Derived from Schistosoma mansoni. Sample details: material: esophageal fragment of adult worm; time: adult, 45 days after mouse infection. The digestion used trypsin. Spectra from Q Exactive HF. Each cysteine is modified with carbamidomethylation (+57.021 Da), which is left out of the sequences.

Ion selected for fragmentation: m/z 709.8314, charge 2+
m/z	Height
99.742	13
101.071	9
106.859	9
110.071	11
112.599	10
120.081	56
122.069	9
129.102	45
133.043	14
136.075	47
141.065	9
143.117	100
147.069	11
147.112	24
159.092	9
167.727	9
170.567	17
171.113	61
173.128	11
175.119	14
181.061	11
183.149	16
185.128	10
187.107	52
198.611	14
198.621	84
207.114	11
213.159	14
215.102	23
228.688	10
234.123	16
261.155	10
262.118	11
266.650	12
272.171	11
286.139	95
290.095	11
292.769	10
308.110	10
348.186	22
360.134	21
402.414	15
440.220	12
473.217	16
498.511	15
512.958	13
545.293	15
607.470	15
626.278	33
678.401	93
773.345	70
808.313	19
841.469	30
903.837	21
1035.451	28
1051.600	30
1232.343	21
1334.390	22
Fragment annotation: {"y1+ +K": 147.112, "y2+ +N": 261.155, "y3+ +S": 348.186, "y5+ +YD": 626.278, "y6+ +F": 773.345, "b2+ +AV": 171.113, "b3+ +D": 286.139, "y1-H2O+": 129.102, "a2+": 143.117, "imm F": 120.081, "imm Y": 136.075}
Proposed peptides: {"AVDVNFFYDSNK": "almost certain"}
Modifications: none
Precursor error: -2.2 ppm
Explained intensity: 39%
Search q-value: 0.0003
Protein match: Putative homer (A0A3Q0KDV8)
Location: 31-42
Organism: Schistosoma mansoni
Neutral mass: 1417.648 Da
Residues whose order the peaks leave open: A1-V2, V4-F6, Y8-D9